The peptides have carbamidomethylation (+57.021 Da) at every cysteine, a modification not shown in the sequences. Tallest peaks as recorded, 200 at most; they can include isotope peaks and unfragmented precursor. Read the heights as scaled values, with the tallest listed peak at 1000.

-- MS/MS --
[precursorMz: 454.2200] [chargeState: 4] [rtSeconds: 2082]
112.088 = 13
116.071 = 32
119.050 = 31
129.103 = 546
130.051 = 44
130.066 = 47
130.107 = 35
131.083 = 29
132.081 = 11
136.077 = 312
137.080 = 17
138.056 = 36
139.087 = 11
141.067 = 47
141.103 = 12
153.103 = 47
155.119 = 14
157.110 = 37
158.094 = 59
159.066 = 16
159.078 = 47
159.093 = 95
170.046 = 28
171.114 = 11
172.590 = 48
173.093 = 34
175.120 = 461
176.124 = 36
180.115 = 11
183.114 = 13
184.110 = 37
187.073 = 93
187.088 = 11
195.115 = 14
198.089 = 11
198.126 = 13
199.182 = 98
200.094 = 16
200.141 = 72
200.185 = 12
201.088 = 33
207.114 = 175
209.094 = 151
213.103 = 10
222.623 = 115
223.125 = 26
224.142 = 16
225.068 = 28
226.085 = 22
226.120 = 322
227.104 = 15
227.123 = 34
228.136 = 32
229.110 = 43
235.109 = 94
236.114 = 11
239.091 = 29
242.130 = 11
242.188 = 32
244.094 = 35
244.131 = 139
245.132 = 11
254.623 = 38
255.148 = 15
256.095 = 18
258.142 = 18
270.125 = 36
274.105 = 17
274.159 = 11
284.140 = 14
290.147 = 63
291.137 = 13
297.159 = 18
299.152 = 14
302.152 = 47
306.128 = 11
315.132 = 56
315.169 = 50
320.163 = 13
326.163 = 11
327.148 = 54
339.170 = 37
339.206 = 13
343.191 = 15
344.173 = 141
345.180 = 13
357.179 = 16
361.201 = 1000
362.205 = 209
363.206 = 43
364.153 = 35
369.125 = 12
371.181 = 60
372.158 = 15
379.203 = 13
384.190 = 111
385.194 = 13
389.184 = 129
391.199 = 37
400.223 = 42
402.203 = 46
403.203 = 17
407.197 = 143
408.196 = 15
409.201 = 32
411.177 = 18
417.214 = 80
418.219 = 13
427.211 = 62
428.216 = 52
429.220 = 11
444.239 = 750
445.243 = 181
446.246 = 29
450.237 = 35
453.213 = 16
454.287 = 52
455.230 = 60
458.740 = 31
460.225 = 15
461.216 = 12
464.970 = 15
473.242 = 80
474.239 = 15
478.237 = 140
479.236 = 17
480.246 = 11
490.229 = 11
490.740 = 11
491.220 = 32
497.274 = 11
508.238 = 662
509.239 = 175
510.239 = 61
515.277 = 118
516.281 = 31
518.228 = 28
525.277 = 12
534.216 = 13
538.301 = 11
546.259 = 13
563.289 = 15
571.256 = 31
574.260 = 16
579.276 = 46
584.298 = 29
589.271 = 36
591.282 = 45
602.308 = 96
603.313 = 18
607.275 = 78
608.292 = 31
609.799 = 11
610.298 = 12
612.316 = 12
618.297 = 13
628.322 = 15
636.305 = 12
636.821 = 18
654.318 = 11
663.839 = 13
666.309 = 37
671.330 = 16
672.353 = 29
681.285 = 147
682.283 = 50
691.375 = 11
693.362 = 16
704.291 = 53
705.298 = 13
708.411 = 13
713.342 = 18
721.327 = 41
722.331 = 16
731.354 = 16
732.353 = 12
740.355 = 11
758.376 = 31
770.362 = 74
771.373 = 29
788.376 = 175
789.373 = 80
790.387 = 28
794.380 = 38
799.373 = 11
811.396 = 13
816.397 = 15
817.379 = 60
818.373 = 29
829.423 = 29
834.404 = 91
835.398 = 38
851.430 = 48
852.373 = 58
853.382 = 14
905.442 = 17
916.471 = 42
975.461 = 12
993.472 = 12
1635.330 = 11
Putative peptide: DKYAENLKGESAM[+15.9949]WR
ID confidence: 0.99
Mods: oxidation on M13 | Elemental formula: C78H120N22O26S | Backbone bonds with an ion: 12 of 14 | Protein match: Golgin subfamily A member 2 (GOLGA2, Q08379) | Location: 394-408 | Taxon: Homo sapiens | Observed mass: 1812.851 Da | Residues the ladder does not order: D1-K2, G9-E10
Assigned peaks:
361.20	y2
444.24	y3-CH4SO
508.24	y3
175.12	y1
226.12	b2-H2O
136.08	Imm-Y
362.21	y2+i
445.24	y3-CH4SO+i
207.11	internal-YA-CO
788.38	y7-CH4SO
509.24	y3+i
407.20	b3
344.17	y2-NH3
478.24	b4
244.13	b2
389.18	b3-H2O
515.28	y4-CH4SO
222.62	y3-CH4SO²⁺
602.31	y5-CH4SO
159.09	Imm-W
235.11	internal-YA
187.07	internal-GE
834.40	b7
473.24	b8-NH3²⁺
789.37	y7-CH4SO+i
607.28	b5
200.14	internal-NL-CO
510.24	y3+2i
817.38	b7-NH3
158.09	y1-NH3
852.37	y7
315.13	internal-AEN
704.29	b6-NH3
428.22	internal-AENL
315.17	internal-KGE
172.59	y2-NH3²⁺
159.08	internal-SA
141.07	internal-SA-H2O
402.20	internal-KGES
579.28	y4
363.21	internal-KYA
916.47	y8-CH4SO
721.33	b6
254.62	y3²⁺
666.31	y5
157.11	y1-H2O
339.17	internal-ENL-H2O
176.12	y1+i
589.27	b5-H2O
450.24	a4
244.09	internal-EN
364.15	internal-YAE
173.09	internal-AE-CO
227.12	b2-H2O+i
201.09	internal-AE
228.14	internal-NL
242.19	internal-LK
458.74	y8-CH4SO²⁺
516.28	y4-CH4SO+i
446.25	y3-CH4SO+2i
131.08	internal-SA-CO
223.13	y3-CH4SO²⁺+i
226.09	internal-EN-H2O
603.31	y5-CH4SO+i
297.16	internal-KGE-H2O
256.10	internal-GES-H2O
274.11	internal-GES
137.08	Imm-Y+i
403.20	internal-KGES+i
731.35	y6-CH4SO
357.18	internal-ENL
722.33	b6+i
343.19	y2-H2O
460.23	b4-H2O
816.40	b7-H2O
227.10	b2-NH3
853.38	y7+i
379.20	a3
705.30	b6-NH3+i
112.09	Imm-R-NH3
345.18	y2-NH3+i
618.30	b11²⁺
732.35	y6-CH4SO+i
236.11	internal-YA+i
429.22	internal-AENL+i
490.74	y8²⁺
245.13	b2+i
490.23	y3-H2O

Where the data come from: Material from Homo sapiens was analysed. Proteins were digested with trypsin. Fragmentation = HCD.